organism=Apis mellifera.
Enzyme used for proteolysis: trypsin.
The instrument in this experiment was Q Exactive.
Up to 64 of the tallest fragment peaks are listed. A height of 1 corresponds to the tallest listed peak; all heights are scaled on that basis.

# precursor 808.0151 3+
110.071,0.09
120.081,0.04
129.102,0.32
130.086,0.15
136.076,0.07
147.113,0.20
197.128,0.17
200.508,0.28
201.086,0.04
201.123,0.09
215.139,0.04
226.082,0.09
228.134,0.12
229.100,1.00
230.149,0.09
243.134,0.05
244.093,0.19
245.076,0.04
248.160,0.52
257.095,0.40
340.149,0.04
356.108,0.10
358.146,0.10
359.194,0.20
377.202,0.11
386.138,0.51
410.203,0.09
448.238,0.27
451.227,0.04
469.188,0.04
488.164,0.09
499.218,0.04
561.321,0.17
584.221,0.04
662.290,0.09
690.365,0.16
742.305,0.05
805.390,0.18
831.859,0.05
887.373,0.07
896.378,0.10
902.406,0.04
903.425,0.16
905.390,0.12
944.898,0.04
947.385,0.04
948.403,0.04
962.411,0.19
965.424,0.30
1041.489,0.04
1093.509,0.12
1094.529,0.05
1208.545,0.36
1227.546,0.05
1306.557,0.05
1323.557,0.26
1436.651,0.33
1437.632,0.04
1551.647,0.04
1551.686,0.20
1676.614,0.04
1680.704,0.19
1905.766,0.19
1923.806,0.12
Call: C(pyrocam)LELNEEDLDDKC(cam)DELAETK
Reliability: likely, 75%
Precursor neutral mass: 2421.023 Da
Fragment annotation: 129.10 -> y1-H2O, 130.09 -> y1-NH3, 147.11 -> y1, 201.09 -> internal-AE, 215.14 -> internal-LE-CO, 226.08 -> internal-NE-H2O, 228.13 -> internal-LN, 229.10 -> a2, 230.15 -> y2-H2O, 243.13 -> internal-LE, 244.09 -> internal-NE, 245.08 -> internal-ED, 248.16 -> y2, 257.10 -> b2, 358.15 -> a3, 359.19 -> y3-H2O, 377.20 -> y3, 386.14 -> b3, 448.24 -> y4, 488.16 -> internal-NEED, 499.22 -> b4, 561.32 -> y5, 662.29 -> y11²⁺, 690.37 -> y6, 742.31 -> b6, 805.39 -> y7, 831.86 -> y14-H2O²⁺, 896.38 -> y15-H2O²⁺, 905.39 -> y15²⁺, 948.40 -> y8-NH3, 962.41 -> y16²⁺, 965.42 -> y8, 1093.51 -> y9, 1208.55 -> y10, 1306.56 -> y11-NH3, 1323.56 -> y11, 1436.65 -> y12, 1551.69 -> y13, 1680.70 -> y14, 1923.81 -> y16